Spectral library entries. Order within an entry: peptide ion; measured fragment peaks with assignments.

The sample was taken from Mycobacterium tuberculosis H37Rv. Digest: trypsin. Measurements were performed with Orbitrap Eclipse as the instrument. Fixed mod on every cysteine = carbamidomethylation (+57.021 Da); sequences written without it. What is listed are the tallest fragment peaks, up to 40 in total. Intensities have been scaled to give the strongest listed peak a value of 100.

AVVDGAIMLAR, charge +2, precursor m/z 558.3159
120.081/9,136.075/8
143.118/64 (a2),157.097/6
159.076/8,171.113/27 (b2)
173.128/21,175.119/22 (y1)
181.661/7,185.164/7
200.139/21,201.123/8
212.139/7,240.134/28
244.165/11,246.156/7 (y2)
258.145/15,311.208/22
339.203/12,343.161/7 (internal-VDGA)
357.174/6 (internal-DGAI),416.263/15
444.237/14,490.281/28 (y4)
499.297/11,531.289/25
540.339/8,603.366/25 (y5)
644.372/46,645.376/59
674.403/11 (y6),731.424/64 (y7)
757.458/38,758.461/100
846.450/100 (y8),857.527/27
887.467/17,945.518/70 (y9)
958.568/8,1015.598/26
How sure: confident